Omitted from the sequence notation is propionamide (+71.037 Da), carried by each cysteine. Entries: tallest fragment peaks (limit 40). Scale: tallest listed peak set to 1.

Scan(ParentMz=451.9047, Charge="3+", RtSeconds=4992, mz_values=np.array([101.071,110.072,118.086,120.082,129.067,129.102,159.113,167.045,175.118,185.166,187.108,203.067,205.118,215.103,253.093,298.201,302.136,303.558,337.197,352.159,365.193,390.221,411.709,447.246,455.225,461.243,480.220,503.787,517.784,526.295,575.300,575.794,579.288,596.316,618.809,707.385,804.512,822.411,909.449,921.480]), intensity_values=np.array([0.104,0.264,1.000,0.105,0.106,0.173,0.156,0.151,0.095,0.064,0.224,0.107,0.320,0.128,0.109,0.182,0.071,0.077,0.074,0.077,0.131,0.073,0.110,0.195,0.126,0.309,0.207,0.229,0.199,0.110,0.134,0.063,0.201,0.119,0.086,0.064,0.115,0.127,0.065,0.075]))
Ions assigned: [(118.086, "y1"), (205.118, "y2"), (129.067, "b2"), (365.193, "b4"), (480.220, "b5"), (579.288, "b6"), (707.385, "b7"), (822.411, "b8"), (411.709, "b8++"), (921.480, "b9"), (461.243, "b9++"), (517.784, "b10++"), (575.300, "b11++"), (618.809, "b12++"), (187.108, "y2-H2O"), (302.136, "y3-H2O"), (101.071, "a2"), (337.197, "a4"), (203.067, "internal DS"), (215.103, "internal DV"), (253.093, "internal HD"), (352.159, "internal VHD"), (110.072, "Imm-H")]
Peptide: GAVHDVKDVLDSV
Posterior probability: 0.99
Next best: n/a
Modified residues: none
Chemical formula: C58H96N16O21
Monoisotopic mass: 1352.6936 Da
Precursor error: -1.0 ppm
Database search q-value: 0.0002
Protein: Dermcidin (DCD, P81605)
Species: Homo sapiens
Termini: one end was not made by the enzyme
Order not fixed by the main ion series: G1-A2, V3-H4

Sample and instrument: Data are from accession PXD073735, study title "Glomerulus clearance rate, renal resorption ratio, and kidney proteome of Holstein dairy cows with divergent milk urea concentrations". Source organism: Bos taurus. Conditions of this sample: strain: German Holstein; material: kidney cortex and medulla; medium: total mixed ration, 15% crude protein. Protease used: trypsin. Data were collected on Q Exactive HF.